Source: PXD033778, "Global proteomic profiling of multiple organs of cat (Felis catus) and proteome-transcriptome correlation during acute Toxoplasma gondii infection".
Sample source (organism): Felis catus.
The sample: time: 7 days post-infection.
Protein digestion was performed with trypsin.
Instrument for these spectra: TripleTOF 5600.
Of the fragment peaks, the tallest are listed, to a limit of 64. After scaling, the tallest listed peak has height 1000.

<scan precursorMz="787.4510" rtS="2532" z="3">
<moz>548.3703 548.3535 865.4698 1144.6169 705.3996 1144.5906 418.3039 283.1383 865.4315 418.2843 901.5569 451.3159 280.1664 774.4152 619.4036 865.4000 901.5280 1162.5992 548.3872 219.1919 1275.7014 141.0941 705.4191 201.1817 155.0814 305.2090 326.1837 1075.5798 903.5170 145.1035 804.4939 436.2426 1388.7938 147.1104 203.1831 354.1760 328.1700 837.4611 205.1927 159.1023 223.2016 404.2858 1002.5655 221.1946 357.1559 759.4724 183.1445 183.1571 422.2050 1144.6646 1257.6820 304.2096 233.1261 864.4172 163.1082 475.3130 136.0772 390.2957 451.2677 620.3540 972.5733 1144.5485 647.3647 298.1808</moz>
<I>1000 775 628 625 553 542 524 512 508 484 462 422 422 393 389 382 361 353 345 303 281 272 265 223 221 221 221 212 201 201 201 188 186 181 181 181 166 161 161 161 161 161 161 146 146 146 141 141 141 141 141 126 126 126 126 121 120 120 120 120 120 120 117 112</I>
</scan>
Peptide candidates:
1. (itraq8)-ITGEC(cam)PLSLLAPGQAPK(itraq8) [99%]
Calculated monoisotopic mass: 2359.3395 Da; Mass error: -3.5 ppm; Bond coverage: 12 of 16; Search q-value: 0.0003; Neutral mass: 2359.331 Da
Peak annotations:
  548.3703 y2
  705.3996 b4
  1144.5906 b8-H2O
  418.3039 b1
  283.1383 int PGQ
  865.4315 b5
  451.3159 y1
  619.4036 y3
  901.5280 y6
  1162.5992 b8
  1275.7014 b9
  305.2090 whole tag
  1075.5798 b7
  804.4939 y5
  1388.7938 b10
  354.1760 int APGQ
  1257.6820 b9-H2O
  390.2957 a1
  451.2677 y6^2
  972.5733 y7